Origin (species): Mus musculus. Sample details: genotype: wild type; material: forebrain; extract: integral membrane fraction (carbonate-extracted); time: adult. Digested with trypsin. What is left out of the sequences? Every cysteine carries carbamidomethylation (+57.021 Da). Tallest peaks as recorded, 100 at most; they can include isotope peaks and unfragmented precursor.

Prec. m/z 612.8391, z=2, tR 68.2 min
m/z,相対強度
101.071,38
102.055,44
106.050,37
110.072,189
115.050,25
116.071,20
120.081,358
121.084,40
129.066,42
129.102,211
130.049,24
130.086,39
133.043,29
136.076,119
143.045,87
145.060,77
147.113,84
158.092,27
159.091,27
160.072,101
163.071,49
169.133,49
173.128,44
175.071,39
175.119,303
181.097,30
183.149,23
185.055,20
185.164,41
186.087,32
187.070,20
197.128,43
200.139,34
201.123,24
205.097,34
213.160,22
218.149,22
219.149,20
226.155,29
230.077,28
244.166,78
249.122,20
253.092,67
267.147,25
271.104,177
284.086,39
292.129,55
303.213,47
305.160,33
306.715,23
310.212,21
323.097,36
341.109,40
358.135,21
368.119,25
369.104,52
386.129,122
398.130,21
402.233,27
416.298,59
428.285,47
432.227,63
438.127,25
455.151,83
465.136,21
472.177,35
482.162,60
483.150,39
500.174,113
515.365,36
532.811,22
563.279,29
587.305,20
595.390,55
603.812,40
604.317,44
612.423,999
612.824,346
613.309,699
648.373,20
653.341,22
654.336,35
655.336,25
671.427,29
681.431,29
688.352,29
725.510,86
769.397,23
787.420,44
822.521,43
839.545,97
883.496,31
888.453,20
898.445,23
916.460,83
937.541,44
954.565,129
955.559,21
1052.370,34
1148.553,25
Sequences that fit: {"[Formyl]-GGQDNIPVLKR": "probable"}
Modified residues: formylation on the N-terminus; Calculated monoisotopic mass: 1223.6622 Da; Error: +1.2 ppm; Share of listed intensity explained: 26%; Bond coverage: 9 of 10; Species: Mus musculus; Neutral mass: 1223.664 Da
Interpreted peaks:
m/z 101.071: immonium Q
m/z 115.050: a2
m/z 143.045: b2
m/z 158.092: y1-NH3
m/z 175.119: y1
m/z 253.092: b3-H2O
m/z 271.104: b3
m/z 303.213: y2
m/z 306.715: y5 2+
m/z 310.212: int. IPV
m/z 358.135: a4
m/z 368.119: b4-H2O
m/z 369.104: b4-NH3
m/z 386.129: b4
m/z 416.298: y3
m/z 472.177: a5
m/z 482.162: b5-H2O
m/z 483.150: b5-NH3
m/z 500.174: b5
m/z 515.365: y4
m/z 532.811: y9-H2O 2+
m/z 595.390: y5-NH3
m/z 725.510: y6
m/z 822.521: y7-NH3
m/z 839.545: y7
m/z 937.541: y8-NH3
m/z 954.565: y8